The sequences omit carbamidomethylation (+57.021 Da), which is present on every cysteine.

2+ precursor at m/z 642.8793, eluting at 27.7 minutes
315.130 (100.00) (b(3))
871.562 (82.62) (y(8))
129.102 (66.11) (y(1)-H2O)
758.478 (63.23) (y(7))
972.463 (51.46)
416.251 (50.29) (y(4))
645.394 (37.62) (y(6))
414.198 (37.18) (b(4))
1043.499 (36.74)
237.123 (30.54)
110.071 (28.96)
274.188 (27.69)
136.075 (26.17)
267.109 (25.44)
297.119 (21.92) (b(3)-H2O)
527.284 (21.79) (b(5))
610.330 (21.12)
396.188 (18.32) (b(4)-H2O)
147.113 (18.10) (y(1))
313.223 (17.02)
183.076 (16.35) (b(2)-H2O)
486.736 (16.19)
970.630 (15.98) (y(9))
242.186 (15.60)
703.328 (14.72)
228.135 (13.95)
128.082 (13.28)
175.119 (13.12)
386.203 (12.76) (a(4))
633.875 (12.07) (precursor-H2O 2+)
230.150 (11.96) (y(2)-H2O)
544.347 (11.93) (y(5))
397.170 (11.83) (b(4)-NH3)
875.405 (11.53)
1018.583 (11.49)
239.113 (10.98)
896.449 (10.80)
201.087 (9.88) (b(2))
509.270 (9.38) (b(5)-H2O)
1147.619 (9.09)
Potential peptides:
  [Acetyl]-TGNVLITKPATK (leaning, 70%)
  something unlisted (doubtful, 30%)

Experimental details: Organism: Prevotella intermedia ATCC 25611 = DSM 20706. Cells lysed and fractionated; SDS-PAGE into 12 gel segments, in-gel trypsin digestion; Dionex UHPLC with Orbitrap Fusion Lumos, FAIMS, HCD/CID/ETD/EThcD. Recorded for this sample: strain: ATCC 25611. Proteins were subjected to digestion with trypsin. The peptides were measured on Orbitrap Fusion Lumos.